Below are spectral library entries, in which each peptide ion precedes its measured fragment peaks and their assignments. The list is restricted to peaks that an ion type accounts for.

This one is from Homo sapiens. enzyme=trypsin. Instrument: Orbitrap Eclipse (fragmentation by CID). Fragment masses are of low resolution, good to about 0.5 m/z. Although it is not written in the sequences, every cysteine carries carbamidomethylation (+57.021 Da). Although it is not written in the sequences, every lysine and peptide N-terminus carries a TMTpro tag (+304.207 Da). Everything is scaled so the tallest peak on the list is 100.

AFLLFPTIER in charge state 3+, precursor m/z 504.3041
308.19=36 <y5++>
375.34=35 <b4++>
381.82=36 <y6++>
438.38=6 <y7++>
448.83=97 <b5++>
495.04=4 <y8++>
518.33=6 <y4>
523.34=4 <b2>
597.40=6 <y5-H2O>
598.37=2 <y5-H2O M+1>
615.38=100 <y5>
616.37=19 <y5 M+1>
636.42=26 <b3>
637.45=5 <b3 M+1>
744.42=3 <y6-H2O>
749.48=64 <b4>
750.49=16 <b4 M+1>
762.44=22 <y6>
763.47=6 <y6 M+1>
875.51=2 <y7>
896.59=22 <b5>
897.59=6 <b5 M+1>
Estimated probability: 0.99